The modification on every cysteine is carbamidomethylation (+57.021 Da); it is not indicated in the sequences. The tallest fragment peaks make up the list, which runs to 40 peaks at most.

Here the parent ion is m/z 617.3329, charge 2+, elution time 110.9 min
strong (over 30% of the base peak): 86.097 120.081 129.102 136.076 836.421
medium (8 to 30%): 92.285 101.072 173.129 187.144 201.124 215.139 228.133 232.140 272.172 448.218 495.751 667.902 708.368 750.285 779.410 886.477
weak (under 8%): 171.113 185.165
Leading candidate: LGVQGAFITDGR [secure]
Modified residues: none | Elemental formula: C54H88N16O17 | Share of listed intensity explained: 58% | Backbone bonds with an ion: 6 of 11 | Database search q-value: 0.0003 | Neutral mass: 1232.651 Da | Residues the ladder does not order: L1-G2, V3-Q4, F7-I8, T9-D10, G11-R12
Matched peaks: 86.097 immonium L/I, 101.072 immonium Q, 120.081 immonium F, 171.113 b2, 187.144 internal IT-CO, 215.139 internal IT, 228.133 internal VQ, 232.140 y2, 448.218 y4, 708.368 y6, 779.410 y7, 836.421 y8

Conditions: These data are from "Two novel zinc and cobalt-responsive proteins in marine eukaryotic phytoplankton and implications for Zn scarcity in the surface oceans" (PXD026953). Conditions of this sample: organism: Thalassiosira pseudonana; strain: CCMP1335; material: whole cells; treatment: zinc added (no cobalt); time: log phase; medium: EDTA-buffered trace metal seawater medium. Proteins were cut into peptides with trypsin. The experiment used Q Exactive as its mass spectrometer.